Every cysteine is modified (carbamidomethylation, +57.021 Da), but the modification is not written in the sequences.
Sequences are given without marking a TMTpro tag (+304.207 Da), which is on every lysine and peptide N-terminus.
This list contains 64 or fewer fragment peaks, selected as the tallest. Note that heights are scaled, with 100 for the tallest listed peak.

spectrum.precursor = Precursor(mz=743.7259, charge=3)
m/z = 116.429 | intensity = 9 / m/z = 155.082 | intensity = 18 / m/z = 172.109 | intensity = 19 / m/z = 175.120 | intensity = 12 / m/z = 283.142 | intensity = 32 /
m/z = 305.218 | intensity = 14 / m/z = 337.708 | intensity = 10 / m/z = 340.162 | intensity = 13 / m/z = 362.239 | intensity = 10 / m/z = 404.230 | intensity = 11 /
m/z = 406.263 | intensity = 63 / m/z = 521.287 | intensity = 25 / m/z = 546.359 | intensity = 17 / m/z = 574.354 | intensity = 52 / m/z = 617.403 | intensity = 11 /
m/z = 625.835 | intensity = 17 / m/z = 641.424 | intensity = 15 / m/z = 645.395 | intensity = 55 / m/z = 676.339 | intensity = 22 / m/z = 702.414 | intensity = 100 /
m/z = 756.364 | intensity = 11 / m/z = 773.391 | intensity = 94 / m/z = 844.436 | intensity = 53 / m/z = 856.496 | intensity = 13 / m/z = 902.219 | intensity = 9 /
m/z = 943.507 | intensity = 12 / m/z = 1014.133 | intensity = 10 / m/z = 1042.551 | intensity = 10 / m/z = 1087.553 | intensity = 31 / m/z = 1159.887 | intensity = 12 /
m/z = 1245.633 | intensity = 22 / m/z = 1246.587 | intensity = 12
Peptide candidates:
* TPAAGPGQGTGSVAPGTNTQR	99%
PTMs: only the fixed ones | Molecular formula: C86[13C]7H154N28[15N]2O33 | Precursor mass error: +4.0 ppm | Explained intensity: 79% | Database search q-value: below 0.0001 | Organism: Mus musculus | Residues whose order the peaks leave open: P2-A3, P6-G7, G9-T10, G11-S12, G16-N18, T19-Q20
Fragment ions:
internal GP 155.082
y1 175.120
internal PGQ 283.142
tag ion 305.218
internal GPGQ 340.162
y3 404.230
b1 406.263
a3 546.359
b3 574.354
b4 645.395
y6 676.339
b5 702.414
y7-NH3 756.364
y7 773.391
y8 844.436
b7 856.496
y9 943.507
y11 1087.553
y13 1245.633

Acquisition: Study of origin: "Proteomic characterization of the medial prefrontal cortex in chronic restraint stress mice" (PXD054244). Sample: Mus musculus. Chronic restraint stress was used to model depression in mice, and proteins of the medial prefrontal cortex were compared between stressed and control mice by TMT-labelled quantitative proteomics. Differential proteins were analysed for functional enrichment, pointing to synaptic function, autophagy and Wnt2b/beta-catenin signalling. Experimental condition: material: medial prefrontal cortex. Protein digestion was performed with trypsin. The instrument in this experiment was Orbitrap Fusion Lumos.